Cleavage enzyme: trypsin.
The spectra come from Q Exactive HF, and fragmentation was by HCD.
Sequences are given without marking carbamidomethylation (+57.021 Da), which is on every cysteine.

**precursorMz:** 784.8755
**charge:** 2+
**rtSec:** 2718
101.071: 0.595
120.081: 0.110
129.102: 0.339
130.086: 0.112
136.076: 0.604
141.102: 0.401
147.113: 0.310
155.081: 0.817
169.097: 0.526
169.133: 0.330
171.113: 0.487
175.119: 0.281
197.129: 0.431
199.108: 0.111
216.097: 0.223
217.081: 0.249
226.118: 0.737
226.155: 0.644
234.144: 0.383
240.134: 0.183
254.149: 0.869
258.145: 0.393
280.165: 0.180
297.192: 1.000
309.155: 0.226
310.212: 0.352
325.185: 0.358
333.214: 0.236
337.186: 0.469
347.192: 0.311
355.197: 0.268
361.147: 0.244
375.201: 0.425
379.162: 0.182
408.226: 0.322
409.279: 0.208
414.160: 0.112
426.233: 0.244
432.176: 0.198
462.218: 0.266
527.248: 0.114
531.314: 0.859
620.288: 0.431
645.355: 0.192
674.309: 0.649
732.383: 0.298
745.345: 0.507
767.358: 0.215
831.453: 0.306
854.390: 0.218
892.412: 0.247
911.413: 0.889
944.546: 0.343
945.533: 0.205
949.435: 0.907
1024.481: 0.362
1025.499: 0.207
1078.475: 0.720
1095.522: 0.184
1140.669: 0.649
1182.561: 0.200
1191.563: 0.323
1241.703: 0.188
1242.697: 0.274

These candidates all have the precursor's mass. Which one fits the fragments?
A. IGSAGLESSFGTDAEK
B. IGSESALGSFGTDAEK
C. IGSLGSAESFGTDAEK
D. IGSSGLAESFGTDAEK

B, i.e. IGSESALGSFGTDAEK. The number of matched b and y ions is 8 for A, 11 for B, 8 for C and 8 for D.

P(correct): 99%
Fragment assignments: 911.413 (y9), 171.113 (b2), 620.288 (y6), 258.145 (b3), 129.102 (y1-H2O), 347.192 (y3), 147.113 (y1), 462.218 (y4), 854.390 (y8), 767.358 (y7), 1182.561 (y12), 1095.522 (y11), 240.134 (b3-H2O), 527.248 (b6-H2O), 130.086 (y1-NH3), 120.081 (immonium F)
Likely co-fragmented peptide: APGVTPVIVSNPTVSK, charge 2, m/z 783.45; its peaks: 169.097 (b2), 226.118 (b3), 234.144 (y2), 325.185 (b4), 333.214 (y3), 426.233 (b5), 531.314 (y5), 645.355 (y6), 732.383 (y7), 831.453 (y8), 944.546 (y9), 1241.703 (y12)